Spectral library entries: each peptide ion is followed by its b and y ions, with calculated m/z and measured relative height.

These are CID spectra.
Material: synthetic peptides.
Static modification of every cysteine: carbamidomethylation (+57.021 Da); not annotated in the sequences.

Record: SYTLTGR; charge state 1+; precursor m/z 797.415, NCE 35
232.140 7 y2
251.103 18 b2
333.188 31 y3
352.150 100 b3
446.272 26 y4
465.234 16 b4
547.320 44 y5
566.282 43 b5
623.304 6 b6
710.383 31 y6

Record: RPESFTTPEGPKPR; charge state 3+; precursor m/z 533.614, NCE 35
175.119 5 y1
200.637 3 y3^2
249.163 3 y4^2
254.161 5 b2
272.172 8 y2
277.674 35 y5^2
342.195 3 y6^2
359.680 3 b6^2
383.204 5 b3
390.722 100 y7^2
400.267 5 y3
410.203 3 b7^2
441.246 9 y8^2
470.236 3 b4
491.769 2 y9^2
497.319 20 y4
523.251 11 b9^2
554.341 37 y5
608.820 6 y11^2
617.304 9 b5
673.341 5 y12^2
683.383 11 y6
718.352 14 b6
721.867 14 y13^2
780.436 45 y7
819.400 51 b7
881.484 3 y8
1045.495 14 b9
1102.516 2 b10

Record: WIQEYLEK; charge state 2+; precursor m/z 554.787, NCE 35
276.155 5 y2
300.171 20 b2
389.239 4 y3
405.206 2 y6^2
428.229 6 b3
681.345 16 y5
720.335 1 b5
809.404 100 y6
833.419 3 b6
922.488 6 y7
962.462 4 b7

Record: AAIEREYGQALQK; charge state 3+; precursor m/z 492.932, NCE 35
143.081 3 b2
256.166 3 b3
322.690 1 y6^2
335.680 2 b6^2
385.208 1 b4
388.255 3 y3
404.222 5 y7^2
417.211 9 b7^2
445.722 68 b8^2
459.293 6 y4
468.743 5 y8^2
509.751 5 b9^2
545.270 9 b10^2
546.793 6 y9^2
587.351 4 y5
601.812 3 b11^2
611.315 33 y10^2
644.373 13 y6
665.841 7 b12^2
667.857 100 y11^2
670.352 9 b6
703.375 13 y12^2
807.436 2 y7
833.415 1 b7

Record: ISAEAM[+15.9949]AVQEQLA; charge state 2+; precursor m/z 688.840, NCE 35
331.198 5 y3
401.203 7 b4
460.240 10 y4
472.240 7 b5
588.299 100 y5
619.276 81 b6
758.404 31 y7
789.381 74 b8
905.440 10 y8
917.440 21 b9
976.477 12 y9
1046.482 12 b10
1105.519 2 y10
1174.541 38 b11

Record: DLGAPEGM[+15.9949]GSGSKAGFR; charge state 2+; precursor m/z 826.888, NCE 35
286.140 8 b3
357.177 6 b4
379.209 6 y3
450.246 8 y4
535.756 6 y11^2
578.341 6 y5
583.272 3 b6
640.294 8 b7
648.804 100 y13^2
665.373 6 y6
684.322 11 y14^2
712.833 31 y15^2
722.394 8 y7
739.833 6 b16^2
769.375 69 y16^2
787.329 14 b8
809.426 56 y8
844.351 8 b9
866.448 11 y9
1013.483 6 y10
1070.505 17 y11
1296.600 25 y13

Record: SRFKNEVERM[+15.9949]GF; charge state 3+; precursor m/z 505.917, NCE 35
166.086 7 y1
223.108 5 y2
244.140 25 b2
260.156 4 b4^2
317.177 18 b5^2
328.147 2 y5^2
370.143 5 y3
377.681 4 y6^2
381.698 36 b6^2
391.209 16 b3
431.233 36 b7^2
442.203 5 y7^2
495.754 7 b8^2
519.304 62 b4
526.244 25 y4
573.804 18 b9^2
633.347 11 b5
636.806 20 y10^2
647.322 7 b10^2
655.287 100 y5
675.833 16 b11^2
754.355 51 y6
762.389 9 b6
883.398 13 y7
997.441 2 y8

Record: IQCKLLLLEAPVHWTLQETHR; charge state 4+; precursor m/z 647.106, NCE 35
242.150 6 b2
378.725 3 b6^2
402.181 3 b3
413.226 5 y3
435.267 11 b7^2
436.227 2 y10^3
442.733 1 y7^2
468.577 10 y11^3
491.810 14 b8^2
530.276 3 b4
535.773 11 y8^2
542.268 10 y4
556.331 11 b9^2
572.965 20 y14^3
591.849 12 b10^2
601.671 3 b15^3
604.302 9 y9^2
610.660 15 y15^3
653.836 2 y10^2
670.327 8 y5
682.052 1 b17^3
702.363 79 y11^2
725.066 1 b18^3
728.748 5 y18^3
737.881 67 y12^2
756.444 14 b6
758.439 4 b13^2
782.091 98 y19^3
783.411 5 y6
802.402 100 y13^2
804.435 5 b20^3
824.778 12 y20^3
851.479 2 b14^2
858.944 68 y14^2
869.528 24 b7
884.458 3 y7
902.003 6 b15^2
915.487 20 y15^2
958.545 3 b16^2
982.612 4 b8
1028.571 2 y17^2
1070.538 3 y8
1111.654 4 b9
1182.692 1 b10

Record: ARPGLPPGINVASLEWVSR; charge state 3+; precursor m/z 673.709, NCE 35
228.146 1 b2
262.151 11 y2
296.682 1 b6^2
361.219 10 y3
373.719 1 b8^2
430.261 7 b9^2
438.732 2 y7^2
474.251 3 y8^2
487.283 12 b10^2
495.304 18 b5
523.785 7 y9^2
536.817 100 b11^2
547.299 35 y4
572.335 76 b12^2
580.807 5 y10^2
592.357 1 b6
615.851 35 b13^2
637.349 7 y11^2
665.859 4 y12^2
736.915 54 b15^2
746.431 5 b8
762.912 21 y14^2
789.425 19 y6
829.954 25 b16^2
859.515 14 b9
876.457 47 y7
879.489 62 b17^2
896.491 16 y17^2
923.005 25 b18^2
947.495 53 y8
973.558 4 b10
974.542 2 y18^2
1046.563 4 y9
1072.626 3 b11
1143.663 2 b12
1160.606 6 y10

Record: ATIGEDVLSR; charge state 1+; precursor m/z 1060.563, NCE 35
375.235 5 y3
474.303 100 y4
587.267 5 b6
589.330 44 y5
686.336 6 b7
718.373 2 y6
775.394 10 y7
799.420 5 b8
886.452 6 b9
888.479 19 y8

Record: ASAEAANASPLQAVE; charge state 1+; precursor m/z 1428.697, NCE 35
446.225 1 y4
501.230 2 b6
615.273 2 b7
656.361 73 y6
686.310 6 b8
743.393 40 y7
773.342 16 b9
814.430 8 y8
870.395 1 b10
928.473 13 y9
983.479 14 b11
999.511 10 y10
1070.548 9 y11
1111.538 34 b12
1182.575 64 b13
1199.590 7 y12
1270.627 8 y13
1281.643 100 b14
1357.659 1 y14

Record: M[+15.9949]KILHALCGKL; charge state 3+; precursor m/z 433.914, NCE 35
132.102 8 y1
195.114 3 b3^2
251.657 10 b4^2
260.197 5 y2
276.138 18 b2
295.670 5 y5^2
317.218 8 y3
320.186 64 b5^2
331.189 18 y6^2
355.705 38 b6^2
389.222 23 b3
399.718 26 y7^2
456.260 23 y8^2
477.249 46 y4
492.262 21 b8^2
502.306 15 b4
512.802 79 y9^2
520.773 28 b9^2
576.850 18 y10^2
584.820 100 b10^2
590.333 46 y5
639.365 21 b5
661.370 62 y6
710.402 3 b6
798.429 5 y7
823.486 5 b7